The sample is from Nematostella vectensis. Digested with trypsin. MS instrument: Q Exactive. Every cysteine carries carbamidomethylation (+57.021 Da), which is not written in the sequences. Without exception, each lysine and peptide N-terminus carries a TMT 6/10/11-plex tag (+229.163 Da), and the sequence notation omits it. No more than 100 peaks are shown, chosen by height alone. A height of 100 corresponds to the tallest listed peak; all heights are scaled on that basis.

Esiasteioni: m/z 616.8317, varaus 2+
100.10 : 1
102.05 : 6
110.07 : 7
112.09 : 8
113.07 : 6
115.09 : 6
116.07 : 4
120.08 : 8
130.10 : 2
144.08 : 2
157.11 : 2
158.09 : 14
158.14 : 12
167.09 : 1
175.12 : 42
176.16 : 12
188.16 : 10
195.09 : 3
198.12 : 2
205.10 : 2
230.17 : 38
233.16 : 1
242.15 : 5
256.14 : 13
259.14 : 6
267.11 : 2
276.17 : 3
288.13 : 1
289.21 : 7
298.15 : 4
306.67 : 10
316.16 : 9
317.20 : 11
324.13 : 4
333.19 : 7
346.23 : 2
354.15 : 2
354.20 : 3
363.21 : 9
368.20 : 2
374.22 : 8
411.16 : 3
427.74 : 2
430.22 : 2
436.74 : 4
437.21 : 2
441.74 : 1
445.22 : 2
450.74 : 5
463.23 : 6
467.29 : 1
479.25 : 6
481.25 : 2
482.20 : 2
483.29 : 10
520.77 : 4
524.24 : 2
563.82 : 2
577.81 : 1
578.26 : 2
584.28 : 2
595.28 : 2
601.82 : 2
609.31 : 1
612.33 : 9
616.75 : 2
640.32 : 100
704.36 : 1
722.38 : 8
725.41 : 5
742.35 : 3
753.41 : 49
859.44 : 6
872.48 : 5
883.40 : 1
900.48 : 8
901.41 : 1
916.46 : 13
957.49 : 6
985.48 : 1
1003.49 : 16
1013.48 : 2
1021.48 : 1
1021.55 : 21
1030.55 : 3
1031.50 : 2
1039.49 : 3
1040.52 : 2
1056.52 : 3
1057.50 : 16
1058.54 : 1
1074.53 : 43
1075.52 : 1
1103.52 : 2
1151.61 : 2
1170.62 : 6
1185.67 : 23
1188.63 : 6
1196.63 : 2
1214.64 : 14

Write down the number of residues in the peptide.
The peptide has 9 residues.

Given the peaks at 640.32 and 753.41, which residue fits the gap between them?
The two peaks differ by 113.09; this matches leucine or isoleucine (L/I), residue mass 113.08.

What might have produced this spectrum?
SGHELFGTR (confident)

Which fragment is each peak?
  102.05 imm(E)
  110.07 imm(H)
  112.09 imm(R-NH3)
  120.08 imm(F)
  157.11 y1-H2O
  158.09 y1-NH3
  167.09 int(GH-CO)
  175.12 y1
  195.09 int(GH)
  205.10 int(FG)
  230.17 intact tag
  259.14 y2-NH3
  267.11 int(HE)
  276.17 y2
  289.21 a1
  316.16 y3-NH3
  317.20 b1
  324.13 int(GHE)
  333.19 y3
  346.23 a2
  368.20 b5-H2O(2+)
  374.22 b2
  430.22 y7(2+)
  437.21 int(GHEL)
  441.74 b6-H2O(2+)
  450.74 b6(2+)
  463.23 y4-NH3
  479.25 b7(2+)
  483.29 a3
  520.77 b8-H2O(2+)
  612.33 a4
  640.32 b4
  704.36 y6-H2O
  722.38 y6
  725.41 a5
  753.41 b5
  859.44 y7
  872.48 a6
  900.48 b6
  916.46 y8
  957.49 b7
  1030.55 a8
  1040.52 b8-H2O
  1058.54 b8

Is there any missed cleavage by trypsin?
None were missed.